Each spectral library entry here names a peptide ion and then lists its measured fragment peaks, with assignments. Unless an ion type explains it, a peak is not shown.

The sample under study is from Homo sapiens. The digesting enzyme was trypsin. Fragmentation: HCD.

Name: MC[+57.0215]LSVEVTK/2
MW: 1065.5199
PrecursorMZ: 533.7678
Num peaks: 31
102.055 8 Imm-E
104.053 100 Imm-M
129.102 47 y1-H2O
130.086 21 y1-NH3
133.043 15 Imm-C(cam)
147.113 37 y1
173.128 10 internal LS-CO
183.113 9 internal LS-H2O
187.107 9 internal SV
201.123 23 internal LS
229.119 11 internal VE
230.150 9 y2-H2O
246.127 28 internal C[+57.0215]L-CO
248.160 32 y2
264.083 19 a2
274.121 12 internal C[+57.0215]L
292.078 66 b2
316.149 16 internal SVE
343.144 9 internal C[+57.0215]LS-H2O
347.229 25 y3
361.155 8 internal C[+57.0215]LS
405.164 7 b3
415.220 11 internal SVEV
429.234 18 internal LSVE
468.246 8 y8++
476.273 21 y4
575.342 14 y5
662.372 83 y6
757.446 6 y7-H2O
775.456 92 y7
935.486 48 y8
ID confidence: firm